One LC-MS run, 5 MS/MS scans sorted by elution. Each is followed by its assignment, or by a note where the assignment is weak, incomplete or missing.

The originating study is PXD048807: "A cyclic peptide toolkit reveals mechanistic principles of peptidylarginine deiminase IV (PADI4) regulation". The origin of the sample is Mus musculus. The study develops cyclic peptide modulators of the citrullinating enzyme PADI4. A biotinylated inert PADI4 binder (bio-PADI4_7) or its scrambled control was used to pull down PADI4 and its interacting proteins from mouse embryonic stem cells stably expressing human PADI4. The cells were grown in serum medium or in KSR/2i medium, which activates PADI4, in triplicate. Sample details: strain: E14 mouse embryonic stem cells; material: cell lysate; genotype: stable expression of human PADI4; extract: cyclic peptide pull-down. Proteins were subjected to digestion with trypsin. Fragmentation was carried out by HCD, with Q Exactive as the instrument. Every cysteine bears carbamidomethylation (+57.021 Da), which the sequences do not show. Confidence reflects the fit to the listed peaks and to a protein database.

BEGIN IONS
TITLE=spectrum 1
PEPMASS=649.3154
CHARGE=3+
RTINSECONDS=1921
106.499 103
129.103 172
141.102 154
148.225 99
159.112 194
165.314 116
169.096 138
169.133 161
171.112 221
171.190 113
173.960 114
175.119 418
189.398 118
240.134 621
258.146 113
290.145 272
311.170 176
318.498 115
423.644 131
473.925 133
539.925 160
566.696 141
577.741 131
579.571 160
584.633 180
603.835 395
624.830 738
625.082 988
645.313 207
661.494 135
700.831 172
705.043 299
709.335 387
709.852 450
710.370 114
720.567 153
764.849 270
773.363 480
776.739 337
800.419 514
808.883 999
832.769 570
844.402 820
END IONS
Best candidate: ASVAAQQQEETQRVEDR as its M+1 isotope - probable
PTMs: none | Calculated monoisotopic mass: 1943.9297 Da | Explained intensity: 36% | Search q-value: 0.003 | Species: Mus musculus | Observed mass: 1944.924 Da (M+1 peak)
Ion assignments:
- 175.119: y1
- 240.134: b3-H2O
- 258.146: b3
- 290.145: y2
- 311.170: b4-H2O
- 709.335: y11^2
- 764.849: y12-NH3^2
- 773.363: y12^2
- 808.883: y13^2
- 844.402: y14^2

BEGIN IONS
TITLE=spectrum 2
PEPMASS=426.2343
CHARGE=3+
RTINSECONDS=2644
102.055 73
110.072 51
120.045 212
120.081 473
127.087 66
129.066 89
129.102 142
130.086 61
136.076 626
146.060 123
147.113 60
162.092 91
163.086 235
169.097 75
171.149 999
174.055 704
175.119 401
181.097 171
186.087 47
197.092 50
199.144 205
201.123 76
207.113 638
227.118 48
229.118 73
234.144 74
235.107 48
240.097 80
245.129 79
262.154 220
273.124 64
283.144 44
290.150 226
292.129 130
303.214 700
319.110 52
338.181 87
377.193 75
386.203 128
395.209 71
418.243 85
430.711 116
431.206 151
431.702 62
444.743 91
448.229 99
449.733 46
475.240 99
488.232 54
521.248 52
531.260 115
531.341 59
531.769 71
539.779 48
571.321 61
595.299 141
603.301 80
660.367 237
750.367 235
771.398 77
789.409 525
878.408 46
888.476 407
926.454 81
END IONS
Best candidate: VVW[Trp->Kynurenin]VEEIDKR - uncertain; else VVW[Trp->Kynurenin]VEELDKR - outside chance
The I/L forms fit the peaks equally well.
Observed mass: 1275.681 Da
Ion assignments for the leading candidate:
- 102.055: imm. E
- 171.149: a2
- 175.119: y1
- 199.144: b2
- 303.214: y2
- 386.203: y6-H2O^2
- 395.209: y6^2
- 418.243: y3
- 444.743: y7^2
- 539.779: y8^2
- 660.367: y5
- 771.398: y6-H2O
- 789.409: y6
- 888.476: y7

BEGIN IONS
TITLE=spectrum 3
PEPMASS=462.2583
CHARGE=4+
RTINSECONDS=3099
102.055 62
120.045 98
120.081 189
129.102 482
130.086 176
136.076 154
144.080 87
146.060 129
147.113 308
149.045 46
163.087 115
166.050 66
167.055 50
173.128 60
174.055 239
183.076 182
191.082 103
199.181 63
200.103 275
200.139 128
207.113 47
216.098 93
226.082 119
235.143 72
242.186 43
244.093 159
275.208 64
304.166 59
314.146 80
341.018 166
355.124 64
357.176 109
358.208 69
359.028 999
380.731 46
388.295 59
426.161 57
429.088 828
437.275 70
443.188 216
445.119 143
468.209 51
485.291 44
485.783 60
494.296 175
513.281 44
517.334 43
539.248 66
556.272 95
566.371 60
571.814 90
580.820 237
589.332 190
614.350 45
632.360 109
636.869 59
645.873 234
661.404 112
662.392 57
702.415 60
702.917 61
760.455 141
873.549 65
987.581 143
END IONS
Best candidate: AQNELIW[Trp->Kynurenin]NIKDELKK - probable
PTMs: oxidation to kynurenine on W7 | Calculated monoisotopic mass: 1844.9996 Da | Precursor error: +2.4 ppm | Explained intensity: 45% | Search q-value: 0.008 | Species: Mus musculus | Observed mass: 1845.004 Da
Ion assignments:
- 102.055: imm. E
- 129.102: y1-H2O
- 130.086: y1-NH3
- 147.113: y1
- 183.076: b2-NH3
- 200.103: b2
- 275.208: y2
- 314.146: b3
- 357.176: internal NEL
- 380.731: y6^2
- 388.295: y3
- 426.161: b4-NH3
- 437.275: y7^2
- 443.188: b4
- 485.291: y8-H2O^2
- 485.783: y8-NH3^2
- 494.296: y8^2
- 517.334: y4
- 539.248: b5-NH3
- 556.272: b5
- 580.820: y9-NH3^2
- 589.332: y9^2
- 614.350: y5-H2O
- 632.360: y5
- 636.869: y10-H2O^2
- 645.873: y10^2
- 702.415: y11^2
- 702.917: y11^2 isotope
- 760.455: y6
- 987.581: y8

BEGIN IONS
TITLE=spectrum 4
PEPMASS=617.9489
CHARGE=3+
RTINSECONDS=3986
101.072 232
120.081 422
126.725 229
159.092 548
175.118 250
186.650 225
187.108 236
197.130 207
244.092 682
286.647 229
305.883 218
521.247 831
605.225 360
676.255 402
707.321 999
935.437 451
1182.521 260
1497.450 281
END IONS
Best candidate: MTDQEAIQDLWQW[Dioxidation]R - uncertain
Observed mass: 1850.825 Da
Ion assignments:
- 101.072: imm. Q
- 159.092: imm. W
- 175.118: y1
- 244.092: internal DQ
- 521.247: y3
- 605.225: b5
- 676.255: b6
- 707.321: y4
- 935.437: y6

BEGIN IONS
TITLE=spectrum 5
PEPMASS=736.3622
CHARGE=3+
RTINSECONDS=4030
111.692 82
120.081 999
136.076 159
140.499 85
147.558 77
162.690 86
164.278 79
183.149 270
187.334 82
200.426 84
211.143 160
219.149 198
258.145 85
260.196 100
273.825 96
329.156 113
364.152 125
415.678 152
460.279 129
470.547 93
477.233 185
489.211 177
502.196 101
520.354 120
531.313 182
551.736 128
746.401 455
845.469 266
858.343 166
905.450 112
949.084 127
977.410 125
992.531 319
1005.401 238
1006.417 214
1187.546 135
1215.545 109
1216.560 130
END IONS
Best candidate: LGVENCYFPIFVSQAALEK with a sodium ion in place of a proton (+21.982 Da) (unlocalised) - uncertain
Observed mass: 2206.065 Da
Ion assignments:
- 120.081: imm. F
- 136.076: imm. Y
- 183.149: internal PI-CO
- 211.143: internal PI
- 258.145: y2-H2O
- 460.279: y4
- 531.313: y5
- 746.401: y7
- 845.469: y8
- 858.343: b7
- 977.410: a8
- 992.531: y9
- 1005.401: b8
- 1187.546: a10
- 1215.545: b10